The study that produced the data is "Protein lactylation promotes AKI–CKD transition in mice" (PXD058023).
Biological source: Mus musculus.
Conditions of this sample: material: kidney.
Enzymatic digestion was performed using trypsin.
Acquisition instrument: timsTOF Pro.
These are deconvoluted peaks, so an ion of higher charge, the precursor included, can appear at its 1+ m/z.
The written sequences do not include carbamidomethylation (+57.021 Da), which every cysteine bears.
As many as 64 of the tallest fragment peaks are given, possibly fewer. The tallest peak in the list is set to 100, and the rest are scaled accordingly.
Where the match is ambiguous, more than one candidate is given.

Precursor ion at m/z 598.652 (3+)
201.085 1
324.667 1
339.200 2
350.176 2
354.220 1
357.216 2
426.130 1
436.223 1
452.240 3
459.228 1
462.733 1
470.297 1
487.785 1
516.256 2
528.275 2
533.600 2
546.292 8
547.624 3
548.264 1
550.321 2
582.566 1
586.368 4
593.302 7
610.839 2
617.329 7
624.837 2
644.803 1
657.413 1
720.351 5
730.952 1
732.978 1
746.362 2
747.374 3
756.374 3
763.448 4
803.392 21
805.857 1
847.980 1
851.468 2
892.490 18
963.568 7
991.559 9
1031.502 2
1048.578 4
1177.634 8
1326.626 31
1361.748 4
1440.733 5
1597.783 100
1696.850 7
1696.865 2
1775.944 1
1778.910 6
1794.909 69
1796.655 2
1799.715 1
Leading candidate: AQHVLK(hib)EVGEALEER
Conf.: strong
Also possible: none close
Modifications: hydroxyisobutyrylation on K6
Molecular formula: C77H128N22O27
Monoisotopic mass: 1792.9319 Da
Bonds covered: 7 of 14
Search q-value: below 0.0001
Species: Mus musculus
Residues whose order the peaks leave open: A1-K6, E13-R15
Matched peaks: y9++ 516.256 | y4-H2O 528.275 | y4 546.292 | y5 617.329 | b11++ 624.837 | y6 746.362 | b6 763.448 | y7 803.392 | b7 892.490 | a8 963.568 | b8 991.559 | y9 1031.502 | b9 1048.578 | b10 1177.634 | b12 1361.748